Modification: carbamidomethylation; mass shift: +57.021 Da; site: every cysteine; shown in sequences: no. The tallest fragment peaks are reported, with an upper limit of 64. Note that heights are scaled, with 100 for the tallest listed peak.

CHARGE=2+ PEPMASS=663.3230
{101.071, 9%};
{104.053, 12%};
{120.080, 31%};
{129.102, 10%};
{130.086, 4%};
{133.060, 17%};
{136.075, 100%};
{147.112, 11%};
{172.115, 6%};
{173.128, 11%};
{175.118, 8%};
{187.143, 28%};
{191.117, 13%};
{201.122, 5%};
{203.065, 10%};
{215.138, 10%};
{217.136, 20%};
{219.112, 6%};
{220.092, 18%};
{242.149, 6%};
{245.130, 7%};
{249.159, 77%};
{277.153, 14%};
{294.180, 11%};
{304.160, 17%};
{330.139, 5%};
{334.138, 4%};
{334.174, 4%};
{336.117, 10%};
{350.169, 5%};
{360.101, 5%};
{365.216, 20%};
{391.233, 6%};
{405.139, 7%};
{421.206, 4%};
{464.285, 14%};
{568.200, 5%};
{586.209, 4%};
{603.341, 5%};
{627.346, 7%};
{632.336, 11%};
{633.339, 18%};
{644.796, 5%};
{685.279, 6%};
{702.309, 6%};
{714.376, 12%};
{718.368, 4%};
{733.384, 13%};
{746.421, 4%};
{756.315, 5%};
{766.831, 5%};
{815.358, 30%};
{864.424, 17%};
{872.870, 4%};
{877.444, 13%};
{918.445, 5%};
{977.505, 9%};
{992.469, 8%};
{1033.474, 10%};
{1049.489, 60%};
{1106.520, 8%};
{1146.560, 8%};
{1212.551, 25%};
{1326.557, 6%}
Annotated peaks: 147.11 = y1 +K | 294.18 = y2 +F | 365.22 = y3 +A | 464.29 = y4 +V | 627.35 = y5 +Y | 714.38 = y6 +S | 877.44 = y7 +Y | 992.47 = y8 +D | 1049.49 = y9 +G | 1212.55 = y10 +Y | 277.15 = b2 +IY | 334.17 = b3 +G | 129.10 = y1-H2O | 130.09 = y1-NH3 | 249.16 = a2 | 191.12 = AF-CO internal | 219.11 = AF internal | 336.12 = YGD internal | 350.17 = SYV internal | 421.21 = SYVA internal | 120.08 = imm. F | 136.08 = imm. Y
Peptide: IYGDYSYVAFK (secure)
Modifications: none; Formula: C65H88N12O18; Intensity explained: 53%; Cleavages seen: 10 of 10; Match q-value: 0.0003; Precursor neutral mass: 1324.631 Da; Order taken from the database: none

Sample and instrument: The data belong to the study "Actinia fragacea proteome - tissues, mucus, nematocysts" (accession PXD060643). Sample: Actinia fragacea. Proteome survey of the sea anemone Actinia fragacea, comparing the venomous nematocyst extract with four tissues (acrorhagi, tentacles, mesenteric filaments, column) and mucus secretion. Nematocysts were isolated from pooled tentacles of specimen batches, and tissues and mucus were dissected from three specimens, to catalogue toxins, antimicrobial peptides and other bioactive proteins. Protease for the digest: trypsin. Acquired on Q Exactive HF.